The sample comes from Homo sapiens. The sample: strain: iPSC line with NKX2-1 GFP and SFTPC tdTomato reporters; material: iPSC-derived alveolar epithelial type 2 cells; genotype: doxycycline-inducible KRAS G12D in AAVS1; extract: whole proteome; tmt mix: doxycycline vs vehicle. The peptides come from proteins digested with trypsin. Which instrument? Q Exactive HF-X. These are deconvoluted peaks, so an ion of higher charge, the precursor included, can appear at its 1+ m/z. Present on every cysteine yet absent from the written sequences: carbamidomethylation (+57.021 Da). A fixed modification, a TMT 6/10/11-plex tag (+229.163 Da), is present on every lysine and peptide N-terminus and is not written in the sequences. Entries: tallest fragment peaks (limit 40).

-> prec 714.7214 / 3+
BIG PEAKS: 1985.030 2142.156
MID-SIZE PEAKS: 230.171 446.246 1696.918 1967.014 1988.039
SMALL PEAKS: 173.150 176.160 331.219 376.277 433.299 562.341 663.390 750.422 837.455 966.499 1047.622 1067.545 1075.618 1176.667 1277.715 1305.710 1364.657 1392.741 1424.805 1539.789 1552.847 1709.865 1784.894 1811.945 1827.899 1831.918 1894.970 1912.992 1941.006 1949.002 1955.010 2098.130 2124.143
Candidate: TDGSQKTESSTEGK (confidence 99%)
Mods: only the fixed ones
Theoretical neutral mass: 2141.1420 Da
Intensity explained: 61%
Cleavages seen: 11 of 13
Protein match: Matrin-3 (MATR3, P43243)
Organism: Homo sapiens
Fragment ions:
2142.16,p
230.17,intact tag
446.25,b2
1696.92,y12
433.30,y2
1305.71,b8
837.46,y6
1709.87,b12
1811.95,y13
1067.55,y8
1075.62,b6
750.42,y5
562.34,y3
1392.74,b9
663.39,y4
966.50,y7
1277.72,a8
376.28,y1
331.22,b1
1424.81,y9
1176.67,b7
1047.62,a6